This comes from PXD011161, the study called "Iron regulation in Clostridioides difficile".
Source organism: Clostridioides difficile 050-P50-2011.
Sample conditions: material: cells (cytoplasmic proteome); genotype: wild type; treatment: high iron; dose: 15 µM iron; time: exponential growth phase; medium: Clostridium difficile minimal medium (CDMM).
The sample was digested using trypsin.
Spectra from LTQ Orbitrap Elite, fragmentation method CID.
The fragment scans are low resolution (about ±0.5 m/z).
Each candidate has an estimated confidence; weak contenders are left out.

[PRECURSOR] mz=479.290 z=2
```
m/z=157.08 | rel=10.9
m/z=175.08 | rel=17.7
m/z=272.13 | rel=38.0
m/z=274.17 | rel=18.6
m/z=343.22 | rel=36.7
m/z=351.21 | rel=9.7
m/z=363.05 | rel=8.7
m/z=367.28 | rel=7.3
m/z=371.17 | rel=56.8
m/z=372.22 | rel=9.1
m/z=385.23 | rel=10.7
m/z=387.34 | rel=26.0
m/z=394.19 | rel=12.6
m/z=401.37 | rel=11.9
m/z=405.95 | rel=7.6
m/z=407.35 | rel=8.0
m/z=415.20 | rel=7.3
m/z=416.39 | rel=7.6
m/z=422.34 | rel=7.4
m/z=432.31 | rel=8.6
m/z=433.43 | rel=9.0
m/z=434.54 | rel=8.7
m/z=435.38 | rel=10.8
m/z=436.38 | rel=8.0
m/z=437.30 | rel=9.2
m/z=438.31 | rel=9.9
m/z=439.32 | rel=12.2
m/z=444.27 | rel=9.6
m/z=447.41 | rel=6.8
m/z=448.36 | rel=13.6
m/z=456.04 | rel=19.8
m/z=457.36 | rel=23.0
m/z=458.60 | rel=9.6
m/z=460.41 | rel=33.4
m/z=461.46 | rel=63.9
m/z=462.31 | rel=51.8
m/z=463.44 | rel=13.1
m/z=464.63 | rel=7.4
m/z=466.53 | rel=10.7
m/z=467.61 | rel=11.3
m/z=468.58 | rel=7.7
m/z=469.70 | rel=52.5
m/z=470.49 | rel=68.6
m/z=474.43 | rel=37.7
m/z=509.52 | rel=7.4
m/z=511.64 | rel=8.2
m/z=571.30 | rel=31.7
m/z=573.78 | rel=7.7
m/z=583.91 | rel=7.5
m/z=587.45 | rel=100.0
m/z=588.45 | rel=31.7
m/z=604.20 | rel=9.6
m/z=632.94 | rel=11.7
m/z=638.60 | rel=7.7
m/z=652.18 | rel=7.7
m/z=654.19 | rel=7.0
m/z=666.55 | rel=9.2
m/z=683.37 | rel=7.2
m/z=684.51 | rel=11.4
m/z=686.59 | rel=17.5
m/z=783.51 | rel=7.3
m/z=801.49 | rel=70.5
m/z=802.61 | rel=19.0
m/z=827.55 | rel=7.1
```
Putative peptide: GVDVISLVR, probability 99%
Backbone bonds with an ion: 7 of 8; Residues whose order the peaks leave open: G1-V2
Fragment annotation: 175.08 (y1 +R); 274.17 (y2 +V); 387.34 (y3 +L); 474.43 (y4 +S); 587.45 (y5 +I); 686.59 (y6 +V); 801.49 (y7 +D); 401.37 (y7++); 157.08 (b2 +GV); 272.13 (b3 +D); 371.17 (b4 +V); 571.30 (b6 +IS); 684.51 (b7 +L); 470.49 (parent-H2O++); 372.22 (b4 isotope); 588.45 (y5 isotope); 802.61 (y7 isotope)